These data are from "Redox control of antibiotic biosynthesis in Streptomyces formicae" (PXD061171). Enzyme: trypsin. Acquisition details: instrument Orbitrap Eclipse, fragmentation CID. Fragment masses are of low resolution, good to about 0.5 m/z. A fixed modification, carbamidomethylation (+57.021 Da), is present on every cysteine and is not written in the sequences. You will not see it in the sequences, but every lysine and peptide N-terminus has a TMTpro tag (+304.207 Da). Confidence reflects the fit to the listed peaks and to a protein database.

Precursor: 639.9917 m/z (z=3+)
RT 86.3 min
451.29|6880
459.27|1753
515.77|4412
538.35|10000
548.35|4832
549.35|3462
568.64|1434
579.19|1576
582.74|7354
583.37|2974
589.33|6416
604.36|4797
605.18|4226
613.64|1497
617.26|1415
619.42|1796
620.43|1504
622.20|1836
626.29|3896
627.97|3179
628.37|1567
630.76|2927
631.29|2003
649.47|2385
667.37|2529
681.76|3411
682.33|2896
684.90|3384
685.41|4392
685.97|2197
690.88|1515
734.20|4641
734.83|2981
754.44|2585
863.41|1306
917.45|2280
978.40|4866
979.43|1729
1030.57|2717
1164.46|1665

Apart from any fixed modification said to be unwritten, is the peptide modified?
No modifications to list.

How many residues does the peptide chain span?
The peptide is 10 residues long.

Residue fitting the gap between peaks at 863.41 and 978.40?
Between the peaks lies a gap of 114.99, matching aspartate (D), for which the residue mass is 115.03.

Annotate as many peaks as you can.
451.29 -> y1 +K, 538.35 -> y2 +S, 667.37 -> y3 +E, 754.44 -> y4 +S, 863.41 -> b4, 978.40 -> b5 +D, 1164.46 -> b6 +W, 582.74 -> b6(2+), 626.29 -> b7(2+) +S, 690.88 -> b8(2+) +E, 734.20 -> b9(2+) +S, 617.26 -> b7-H2O(2+), 681.76 -> b8-H2O(2+), 979.43 -> b5 iso1

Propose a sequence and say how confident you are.
1. GEWWDWSESK (prob. 0.99)

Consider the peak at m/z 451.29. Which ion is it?
The ion y1 accounts for m/z 451.29: the last residue (K), charge 1+.